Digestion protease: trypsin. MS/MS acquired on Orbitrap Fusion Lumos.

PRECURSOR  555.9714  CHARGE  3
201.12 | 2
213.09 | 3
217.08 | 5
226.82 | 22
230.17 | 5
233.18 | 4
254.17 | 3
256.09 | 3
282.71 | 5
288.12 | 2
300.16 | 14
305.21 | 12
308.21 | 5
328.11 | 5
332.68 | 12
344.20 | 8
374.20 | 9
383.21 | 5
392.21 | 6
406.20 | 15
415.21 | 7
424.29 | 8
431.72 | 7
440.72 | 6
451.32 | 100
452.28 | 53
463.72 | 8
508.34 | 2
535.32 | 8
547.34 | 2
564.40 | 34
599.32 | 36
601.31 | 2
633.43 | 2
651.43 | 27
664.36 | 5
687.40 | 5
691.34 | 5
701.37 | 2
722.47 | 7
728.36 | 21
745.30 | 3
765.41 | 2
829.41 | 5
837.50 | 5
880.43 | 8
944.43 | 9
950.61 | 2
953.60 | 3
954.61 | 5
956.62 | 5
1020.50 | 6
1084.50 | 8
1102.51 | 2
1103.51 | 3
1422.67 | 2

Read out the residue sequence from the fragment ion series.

Charge 3+ and m/z 555.9714 put the neutral mass of the precursor at 1664.892 Da.

y ions, from the C-terminus, starting at water plus a proton (19.018):
y1 451.32: +432.30 = K(+304.21)
y2 564.40: +113.08 = L/I
y3 651.43: +87.03 = S
y4 722.47: +71.04 = A
y5 837.50: +115.03 = D
What is left from the last y ion to MH+: 828.40 = a gap of unknown composition

b-ion ladder, read starting at the N-terminus, from a single proton (1.007):
b1 452.28: +451.27 = F with the terminal +304.21
b2 599.32: +147.04 = M(+15.99)
b3 728.36: +129.04 = E
b4 829.41: +101.05 = T
b5 944.43: +115.02 = D
b7 1102.51: +158.08 = a gap (could be A + S, or G + T, in either order)
What is left from the last b ion to MH+ less water: 545.38 = a gap (could be K(+304.21) + L/I, in either order)

Peptide match (tmtpro)-FM(ox)ETDASLK(tmtpro); calc. mass 1664.894 Da. The ladders do not distinguish L from I.

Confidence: 99%
Ions assigned: {"y(1)": 451.32, "b(1)": 452.28, "b(2)": 599.32, "y(2)": 564.40, "y(3)": 651.43, "b(3)": 728.36, "whole tag": 305.21, "b(5)": 944.43, "a(1)": 424.29, "b(2)-CH4SO": 535.32, "b(7)-H2O": 1084.50, "b(5)-CH4SO": 880.43, "y(4)": 722.47, "b(3)-CH4SO": 664.36, "y(5)": 837.50, "b(4)": 829.41, "y(2)++": 282.71, "internal TD": 217.08, "internal SL": 201.12, "internal TDA": 288.12, "y(3)-H2O": 633.43, "b(4)-CH4SO": 765.41, "b(7)": 1102.51}